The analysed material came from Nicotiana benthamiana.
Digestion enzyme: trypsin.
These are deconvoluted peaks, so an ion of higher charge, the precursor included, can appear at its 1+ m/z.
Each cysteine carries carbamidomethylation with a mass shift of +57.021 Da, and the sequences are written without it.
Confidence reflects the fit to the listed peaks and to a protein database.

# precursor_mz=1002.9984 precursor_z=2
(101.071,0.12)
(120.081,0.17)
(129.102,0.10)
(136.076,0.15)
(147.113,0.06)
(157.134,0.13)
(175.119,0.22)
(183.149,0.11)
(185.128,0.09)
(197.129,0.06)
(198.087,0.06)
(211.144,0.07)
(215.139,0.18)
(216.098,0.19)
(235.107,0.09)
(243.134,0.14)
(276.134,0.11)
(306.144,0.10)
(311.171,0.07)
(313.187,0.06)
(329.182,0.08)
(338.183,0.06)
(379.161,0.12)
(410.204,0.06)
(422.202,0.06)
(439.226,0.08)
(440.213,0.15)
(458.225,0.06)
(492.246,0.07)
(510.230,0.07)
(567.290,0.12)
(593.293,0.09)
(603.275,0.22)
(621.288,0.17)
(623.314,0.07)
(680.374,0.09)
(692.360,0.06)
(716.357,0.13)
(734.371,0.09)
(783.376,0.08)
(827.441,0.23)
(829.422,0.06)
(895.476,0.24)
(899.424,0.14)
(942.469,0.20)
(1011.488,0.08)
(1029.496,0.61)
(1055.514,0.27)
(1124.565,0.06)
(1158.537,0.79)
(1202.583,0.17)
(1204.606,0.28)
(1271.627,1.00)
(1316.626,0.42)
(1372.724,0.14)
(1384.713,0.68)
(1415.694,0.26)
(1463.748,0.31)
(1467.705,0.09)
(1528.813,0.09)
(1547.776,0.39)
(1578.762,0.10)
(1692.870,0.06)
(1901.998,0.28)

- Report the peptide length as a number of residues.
  Number of residues: 16.

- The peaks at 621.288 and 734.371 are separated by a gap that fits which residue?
  Gap 113.083: leucine or isoleucine (L/I), residue mass 113.084.

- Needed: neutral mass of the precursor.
  2003.982 Da, calculated as (m/z − 1.00728) × 2.

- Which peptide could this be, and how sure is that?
  ELSQYLLESDFLQTYR (0.99)

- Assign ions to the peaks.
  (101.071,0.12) imm Q
(120.081,0.17) imm F
(129.102,0.10) ?
(136.076,0.15) imm Y
(147.113,0.06) ?
(157.134,0.13) ?
(175.119,0.22) y1
(183.149,0.11) ?
(185.128,0.09) ?
(197.129,0.06) ?
(198.087,0.06) int. SQ-H2O
(211.144,0.07) ?
(215.139,0.18) a2
(216.098,0.19) int. SQ
(235.107,0.09) ?
(243.134,0.14) b2
(276.134,0.11) ?
(306.144,0.10) ?
(311.171,0.07) int. LSQ-H2O
(313.187,0.06) ?
(329.182,0.08) int. LSQ
(338.183,0.06) y2
(379.161,0.12) int. SQY
(410.204,0.06) ?
(422.202,0.06) y3-NH3
(439.226,0.08) y3
(440.213,0.15) b4-H2O
(458.225,0.06) b4
(492.246,0.07) int. LSQY
(510.230,0.07) ?
(567.290,0.12) y4
(593.293,0.09) a5
(603.275,0.22) b5-H2O
(621.288,0.17) b5
(623.314,0.07) ?
(680.374,0.09) y5
(692.360,0.06) ?
(716.357,0.13) b6-H2O
(734.371,0.09) b6
(783.376,0.08) ?
(827.441,0.23) y6
(829.422,0.06) y13-H2O++
(895.476,0.24) ?
(899.424,0.14) ?
(942.469,0.20) y7
(1011.488,0.08) y8-H2O
(1029.496,0.61) y8
(1055.514,0.27) ?
(1124.565,0.06) ?
(1158.537,0.79) y9
(1202.583,0.17) ?
(1204.606,0.28) ?
(1271.627,1.00) y10
(1316.626,0.42) ?
(1372.724,0.14) ?
(1384.713,0.68) y11
(1415.694,0.26) ?
(1463.748,0.31) ?
(1467.705,0.09) ?
(1528.813,0.09) ?
(1547.776,0.39) y12
(1578.762,0.10) ?
(1692.870,0.06) ?
(1901.998,0.28) ?

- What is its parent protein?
  Nuclear pore complex protein Nup188b (NbNup188b, W6JJ93), residues 1257 to 1272; number of other genes with the same peptide: 1.